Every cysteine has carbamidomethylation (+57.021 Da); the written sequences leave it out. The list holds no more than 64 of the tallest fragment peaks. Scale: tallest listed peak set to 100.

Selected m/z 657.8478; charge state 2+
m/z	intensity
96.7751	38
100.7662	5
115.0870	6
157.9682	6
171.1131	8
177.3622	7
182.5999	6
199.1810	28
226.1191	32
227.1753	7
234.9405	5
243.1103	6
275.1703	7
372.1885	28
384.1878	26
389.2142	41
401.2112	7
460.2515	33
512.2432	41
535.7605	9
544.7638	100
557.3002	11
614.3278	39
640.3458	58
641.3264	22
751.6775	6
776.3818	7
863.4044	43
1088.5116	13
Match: LLPQSEEEITR (prob. 0.90)
Mods: none
Elemental formula: C56H95N15O21
Monoisotopic mass: 1313.6827 Da
Error: -1.3 ppm
Intensity explained: 32%
Protein match: Fructose-1,6-bisphosphatase class 2 (glpX, Q03224)
Species: Bacillus subtilis
Neutral mass: 1313.681 Da
Fragment matches:
m/z 776.3818: y6
m/z 863.4044: y7
m/z 1088.5116: y9
m/z 544.7638: y9++
m/z 227.1753: b2
m/z 535.7605: y9-H2O++
m/z 199.1810: a2

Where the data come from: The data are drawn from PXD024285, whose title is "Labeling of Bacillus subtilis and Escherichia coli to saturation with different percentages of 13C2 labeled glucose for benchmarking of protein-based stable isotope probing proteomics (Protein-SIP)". The study covers Escherichia coli and Bacillus subtilis subsp. subtilis 6051-HGW. Cell pellets lysed in SDS/DTT buffer at 95 °C, FASP tryptic digestion; 400-800 ng peptides on C18 precolumn and 50 cm PepMap C18 column, 140 min gradient, Q Exactive Plus, MS1 resolution 70,000, data-dependent MS/MS. Conditions of this sample: strain: ATCC 6051; material: cells; medium: Bacillus minimal medium with glucose; treatment: glucose-2-13C labeling; dose: 0% 13C2 glucose (natural abundance). The peptides come from proteins digested with trypsin. Spectra were recorded on Q Exactive Plus using HCD fragmentation.